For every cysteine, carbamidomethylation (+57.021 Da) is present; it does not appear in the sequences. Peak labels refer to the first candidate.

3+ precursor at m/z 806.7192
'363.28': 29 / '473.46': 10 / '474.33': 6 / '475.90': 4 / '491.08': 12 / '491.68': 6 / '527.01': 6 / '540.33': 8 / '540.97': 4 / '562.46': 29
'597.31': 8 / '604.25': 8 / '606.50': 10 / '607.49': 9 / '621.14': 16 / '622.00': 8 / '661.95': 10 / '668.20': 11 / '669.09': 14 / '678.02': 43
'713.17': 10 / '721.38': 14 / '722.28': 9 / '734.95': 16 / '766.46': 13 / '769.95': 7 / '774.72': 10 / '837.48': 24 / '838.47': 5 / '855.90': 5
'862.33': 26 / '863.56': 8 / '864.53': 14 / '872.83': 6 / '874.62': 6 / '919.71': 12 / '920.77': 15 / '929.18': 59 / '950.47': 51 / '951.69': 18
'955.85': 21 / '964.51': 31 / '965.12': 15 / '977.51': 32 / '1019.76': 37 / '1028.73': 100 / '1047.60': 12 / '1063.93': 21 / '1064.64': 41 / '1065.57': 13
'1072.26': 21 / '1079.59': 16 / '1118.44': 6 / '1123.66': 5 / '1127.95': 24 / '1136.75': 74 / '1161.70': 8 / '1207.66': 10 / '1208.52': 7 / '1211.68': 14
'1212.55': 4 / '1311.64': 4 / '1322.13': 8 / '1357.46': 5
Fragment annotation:
  363.28 y(3) +SEK
  491.08 y(4) +Q
  562.46 y(5) +A
  862.33 y(8) +GNE
  977.51 y(9) +D
  1064.64 y(10) +S
  1211.68 y(11) +F
  606.50 y(11)(2+)
  734.95 y(13)(2+) +EQ
  1123.66 y(20)(2+)
  766.46 b(7)
  837.48 b(8) +A
  950.47 b(9) +I
  475.90 b(9)(2+)
  1079.59 b(10) +E
  540.33 b(10)(2+)
  1207.66 b(11) +Q
  604.25 b(11)(2+)
  678.02 b(12)(2+) +F
  721.38 b(13)(2+) +S
  864.53 b(16)(2+) +DGN
  929.18 b(17)(2+) +E
  964.51 b(18)(2+) +A
  1028.73 b(19)(2+) +Q
  1072.26 b(20)(2+) +S
  1136.75 b(21)(2+) +E
  597.31 y(11)-H2O(2+)
  874.62 y(16)-H2O(2+)
  669.09 b(12)-H2O(2+)
  769.95 b(14)-H2O(2+)
  1019.76 b(19)-H2O(2+)
  838.47 b(8)+i
  1065.57 y(10)+i
  1208.52 b(11)+i
  1212.55 y(11)+i
Match: ATEHITLAIEQFSDGNEAQSEK
ID confidence: secure
Mods: none
Monoisotopic mass: 2417.1347 Da
Error: +0.5 ppm
Explained intensity: 73%
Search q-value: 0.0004
Source protein: Methyl-accepting chemotaxis protein TlpB (tlpB, P39217)
Location: 381-402
Measured neutral mass: 2417.136 Da

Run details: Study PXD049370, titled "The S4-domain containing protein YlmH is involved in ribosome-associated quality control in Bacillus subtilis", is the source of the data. Species of origin: Bacillus subtilis subsp. subtilis str. 168. The study looks for new ribosome rescue factors in Bacillus subtilis and identifies YlmH as a ribosome-associated quality control factor. Proteomics of anti-FLAG pull-downs (YlmH-FLAG, other tagged proteins and an untagged control) confirmed that YlmH co-purifies with 50S ribosomal subunit proteins. The sample: strain: 168; material: cells; medium: LB; extract: anti-FLAG affinity pull-down, in-gel tryptic digest. Peptides were produced with trypsin as the protease. MS instrument: Q Exactive Plus. MS2 resolution: low (0.5 m/z tolerance).